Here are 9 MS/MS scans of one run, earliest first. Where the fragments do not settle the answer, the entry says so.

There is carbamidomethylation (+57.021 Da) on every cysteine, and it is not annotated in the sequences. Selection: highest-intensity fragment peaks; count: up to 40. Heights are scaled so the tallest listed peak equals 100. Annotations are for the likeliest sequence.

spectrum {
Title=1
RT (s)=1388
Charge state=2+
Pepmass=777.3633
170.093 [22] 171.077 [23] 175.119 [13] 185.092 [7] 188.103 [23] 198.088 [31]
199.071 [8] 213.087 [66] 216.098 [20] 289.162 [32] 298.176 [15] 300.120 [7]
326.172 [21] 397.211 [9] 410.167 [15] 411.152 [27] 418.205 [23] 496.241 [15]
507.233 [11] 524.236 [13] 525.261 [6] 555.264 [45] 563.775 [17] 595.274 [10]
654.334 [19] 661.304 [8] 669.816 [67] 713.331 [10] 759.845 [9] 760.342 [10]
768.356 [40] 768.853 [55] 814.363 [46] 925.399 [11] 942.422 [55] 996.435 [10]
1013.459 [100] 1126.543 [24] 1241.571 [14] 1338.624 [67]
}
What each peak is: 175.119 y1, 185.092 int. SP, 188.103 a2, 198.088 b2-H2O, 199.071 b2-NH3, 213.087 int. PD, 216.098 b2, 289.162 y2, 300.120 int. SPD, 326.172 int. PDI, 397.211 int. PDIA, 410.167 b4-H2O, 411.152 b4-NH3, 418.205 y3, 507.233 y8²⁺, 524.236 b5-NH3, 555.264 y4, 563.775 y9²⁺, 595.274 b6-NH3, 654.334 y5, 661.304 y11-NH3²⁺, 669.816 y11²⁺, 713.331 y12²⁺, 768.356 precursor-H2O²⁺, 768.853 precursor-NH3²⁺, 814.363 y6, 925.399 y7-NH3, 942.422 y7, 996.435 y8-NH3, 1013.459 y8, 1126.543 y9, 1241.571 y10, 1338.624 y11
Ranking:
* QSPDIAQCVHENR - high
Mods: only the fixed ones; Monoisotopic mass: 1552.7052 Da; Bonds covered: 12 of 12; Order not fixed by the main ion series: none

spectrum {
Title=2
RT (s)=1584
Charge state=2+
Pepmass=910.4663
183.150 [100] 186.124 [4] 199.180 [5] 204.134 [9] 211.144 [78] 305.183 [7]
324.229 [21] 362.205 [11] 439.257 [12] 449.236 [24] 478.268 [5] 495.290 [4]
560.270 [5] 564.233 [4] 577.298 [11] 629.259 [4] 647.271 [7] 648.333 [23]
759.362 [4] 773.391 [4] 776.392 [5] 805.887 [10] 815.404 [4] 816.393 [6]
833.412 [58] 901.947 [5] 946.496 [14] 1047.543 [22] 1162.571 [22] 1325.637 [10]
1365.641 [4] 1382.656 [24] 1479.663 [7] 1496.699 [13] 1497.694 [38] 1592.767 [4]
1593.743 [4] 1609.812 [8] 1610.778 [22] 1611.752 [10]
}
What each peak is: 183.150 a2, 186.124 y2-H2O, 204.134 y2, 211.144 b2, 305.183 y3, 324.229 b3, 362.205 y4, 449.236 y5, 478.268 b5-NH3, 495.290 b5, 560.270 y6-NH3, 577.298 y6, 648.333 y7, 759.362 y8-NH3, 773.391 b7, 776.392 y8, 815.404 y9-H2O, 816.393 y9-NH3, 833.412 y9, 901.947 precursor-NH3²⁺, 946.496 y10, 1047.543 y11, 1162.571 y12, 1325.637 y13, 1365.641 y14-NH3, 1382.656 y14, 1479.663 y15-NH3, 1496.699 y15, 1592.767 y16-NH3
Ranking:
* PILNGYDTIGQAQSGTGK - high
Mods: none; Monoisotopic mass: 1818.9112 Da; Bonds covered: 15 of 17; Order not fixed by the main ion series: P1-I2, G17-K18

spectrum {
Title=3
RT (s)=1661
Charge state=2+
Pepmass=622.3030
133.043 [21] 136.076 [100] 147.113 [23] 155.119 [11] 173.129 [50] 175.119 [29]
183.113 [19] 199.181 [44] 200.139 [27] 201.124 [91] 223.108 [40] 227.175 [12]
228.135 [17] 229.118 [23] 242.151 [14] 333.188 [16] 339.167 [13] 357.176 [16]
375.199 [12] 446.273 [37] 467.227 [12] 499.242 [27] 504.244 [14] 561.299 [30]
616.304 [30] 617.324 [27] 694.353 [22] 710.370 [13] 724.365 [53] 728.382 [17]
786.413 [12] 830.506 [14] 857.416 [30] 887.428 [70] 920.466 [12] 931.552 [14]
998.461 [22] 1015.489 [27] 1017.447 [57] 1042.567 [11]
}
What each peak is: 136.076 Y immonium, 175.119 y1, 201.124 a2, 229.118 b2, 242.151 int. LQ, 333.188 y3, 339.167 b3-H2O, 357.176 b3, 446.273 y4, 499.242 y8-H2O²⁺, 561.299 y5, 724.365 y6, 887.428 y7, 1015.489 y8
Ranking:
* N[Deamidated]LQYYDLSAR - high
Mods: deamidation on N1; Monoisotopic mass: 1242.5881 Da; Bonds covered: 7 of 9; Order not fixed by the main ion series: N1-L2, S8-A9

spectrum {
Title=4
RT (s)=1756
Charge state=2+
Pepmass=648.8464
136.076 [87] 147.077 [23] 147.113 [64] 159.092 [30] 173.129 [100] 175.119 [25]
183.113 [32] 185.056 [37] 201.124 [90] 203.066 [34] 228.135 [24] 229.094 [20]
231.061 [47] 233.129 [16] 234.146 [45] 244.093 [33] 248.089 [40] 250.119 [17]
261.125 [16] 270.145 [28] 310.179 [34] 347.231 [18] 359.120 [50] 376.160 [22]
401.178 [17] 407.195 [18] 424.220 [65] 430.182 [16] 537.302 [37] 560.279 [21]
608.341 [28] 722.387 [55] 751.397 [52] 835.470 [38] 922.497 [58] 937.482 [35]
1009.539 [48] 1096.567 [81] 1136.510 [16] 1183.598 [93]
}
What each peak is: 147.113 y1, 173.129 a2, 183.113 b2-H2O, 201.124 b2, 228.135 int. LN, 229.094 int. NN, 234.146 y2, 270.145 b3-H2O, 347.231 y3, 376.160 int. NNF, 608.341 y5, 722.387 y6, 835.470 y7, 922.497 y8, 1009.539 y9, 1096.567 y10, 1183.598 y11
Ranking:
* ISSSSLNNFLSK - high
Mods: none; Monoisotopic mass: 1295.6721 Da; Bonds covered: 10 of 11; Order not fixed by the main ion series: N8-F9

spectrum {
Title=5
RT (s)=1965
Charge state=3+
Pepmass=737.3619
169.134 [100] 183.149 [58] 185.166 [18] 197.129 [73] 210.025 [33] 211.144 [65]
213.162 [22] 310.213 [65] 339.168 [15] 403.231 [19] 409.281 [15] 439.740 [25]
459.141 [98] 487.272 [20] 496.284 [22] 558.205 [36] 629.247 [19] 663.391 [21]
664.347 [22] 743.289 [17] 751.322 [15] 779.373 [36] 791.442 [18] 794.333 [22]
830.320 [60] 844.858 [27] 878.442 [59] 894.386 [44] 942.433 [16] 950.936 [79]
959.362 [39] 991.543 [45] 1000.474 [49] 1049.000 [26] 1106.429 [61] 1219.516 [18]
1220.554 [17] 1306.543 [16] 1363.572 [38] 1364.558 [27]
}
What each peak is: no ion series assigned
Ranking: unidentified

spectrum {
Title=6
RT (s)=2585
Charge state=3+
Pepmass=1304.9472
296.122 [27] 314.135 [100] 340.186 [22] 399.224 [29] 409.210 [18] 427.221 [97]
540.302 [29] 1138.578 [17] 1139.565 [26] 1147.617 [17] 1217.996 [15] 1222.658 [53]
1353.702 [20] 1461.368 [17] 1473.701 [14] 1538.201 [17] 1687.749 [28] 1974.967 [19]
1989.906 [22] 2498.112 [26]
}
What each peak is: 296.122 b3-H2O, 314.135 b3, 340.186 int. PEL, 399.224 a4, 409.210 b4-H2O, 427.221 b4, 540.302 b5, 1138.578 b12, 1222.658 y11, 1353.702 y12, 1473.701 b15, 1989.906 y17
Ranking:
* SPELIGAGDQGIMFGYATDETENYMPLTHHYATLLG - low

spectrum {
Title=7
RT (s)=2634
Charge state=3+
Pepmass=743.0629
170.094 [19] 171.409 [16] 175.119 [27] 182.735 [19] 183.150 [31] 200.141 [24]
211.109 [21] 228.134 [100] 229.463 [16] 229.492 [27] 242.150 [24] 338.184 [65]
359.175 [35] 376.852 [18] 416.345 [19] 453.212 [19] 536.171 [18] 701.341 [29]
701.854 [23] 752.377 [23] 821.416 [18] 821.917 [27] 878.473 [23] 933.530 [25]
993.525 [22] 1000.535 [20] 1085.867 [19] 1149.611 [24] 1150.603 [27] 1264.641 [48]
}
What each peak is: 175.119 y1, 200.141 a2, 211.109 b2-NH3, 228.134 b2, 242.150 int. IQ, 338.184 y2, 359.175 b3, 453.212 y3, 701.341 y11²⁺, 752.377 y5, 821.917 y14²⁺, 878.473 y15²⁺, 993.525 y7, 1000.535 y17²⁺, 1149.611 y9, 1264.641 y10
Ranking:
* INMILAGLHN[Deamidated]GVIQLWDYR - high
Mods: deamidation on N10; Monoisotopic mass: 2226.1619 Da; Bonds covered: 12 of 18; Order not fixed by the main ion series: I1-N2, A6-L8, G11-V12, I13-Q14, L15-W16

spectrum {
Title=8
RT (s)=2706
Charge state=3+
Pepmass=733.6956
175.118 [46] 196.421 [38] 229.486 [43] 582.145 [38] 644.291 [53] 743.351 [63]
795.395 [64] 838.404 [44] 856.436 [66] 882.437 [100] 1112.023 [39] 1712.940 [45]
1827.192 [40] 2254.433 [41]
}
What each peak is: 175.118 y1, 644.291 b5, 743.351 b6, 795.395 y7, 856.436 b7, 882.437 y8
Ranking:
* EMHVFVILTDMSSYADALR via the M+1 peak - fairly high
Mods: none; Monoisotopic mass: 2197.0548 Da; Bonds covered: 6 of 18; Order not fixed by the main ion series: E1-F5, L8-M11, S13-L18

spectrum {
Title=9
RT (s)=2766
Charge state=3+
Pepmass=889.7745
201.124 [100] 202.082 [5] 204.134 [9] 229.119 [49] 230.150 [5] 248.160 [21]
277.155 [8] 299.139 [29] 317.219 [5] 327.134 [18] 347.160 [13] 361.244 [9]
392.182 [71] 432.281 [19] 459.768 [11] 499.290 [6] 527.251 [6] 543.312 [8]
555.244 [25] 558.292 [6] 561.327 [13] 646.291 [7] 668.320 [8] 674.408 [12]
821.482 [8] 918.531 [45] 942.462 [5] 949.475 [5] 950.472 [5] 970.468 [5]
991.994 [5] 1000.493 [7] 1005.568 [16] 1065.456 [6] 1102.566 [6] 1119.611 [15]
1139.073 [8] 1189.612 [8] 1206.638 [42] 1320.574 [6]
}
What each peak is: 201.124 a2, 202.082 int. SN, 229.119 b2, 230.150 y2-H2O, 248.160 y2, 277.155 int. IY, 299.139 int. YY-CO, 327.134 int. YY, 361.244 y3, 392.182 b3, 432.281 y4, 459.768 y8²⁺, 527.251 a4, 543.312 y5-H2O, 555.244 b4, 558.292 int. PFLEA, 561.327 y5, 674.408 y6, 821.482 y7, 918.531 y8, 991.994 y19-NH3²⁺, 1000.493 y19²⁺, 1005.568 y9, 1102.566 y10-NH3, 1119.611 y10, 1189.612 y11-NH3, 1206.638 y11
Ranking:
* DIYYITGESINAVSNSPFLEALTK and a sodium ion in place of a proton (+21.982 Da), position not fixed by the fragments - fairly high

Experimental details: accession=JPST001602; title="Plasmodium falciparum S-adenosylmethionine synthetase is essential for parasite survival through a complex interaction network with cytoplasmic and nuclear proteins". The study characterises S-adenosylmethionine synthetase (PfSAMS) of Plasmodium falciparum with a conditional knockdown and proximity-dependent biotin identification (BioID). Parasite lines expressing PfSAMS fused to GFP-BirA were biotin-labelled, and biotinylated proteins from schizonts or gametocytes were enriched on streptavidin and compared with controls to define the PfSAMS interaction network. Biotin labelling (50 µM); streptavidin bead enrichment; SP3 tryptic digestion; nanoLC on HSS-T3 C18 with a 40-min gradient; Orbitrap Exploris 480 positive-mode DDA Top10; label-free quantification in MaxQuant; three technical replicates. Sample conditions: organism: Plasmodium falciparum; strain: NF54; extract: streptavidin pull-down of biotinylated proteins; method: nanoLC-MS/MS Orbitrap Exploris 480 DDA positive mode. Protease for the digest: trypsin. Frag. method: HCD.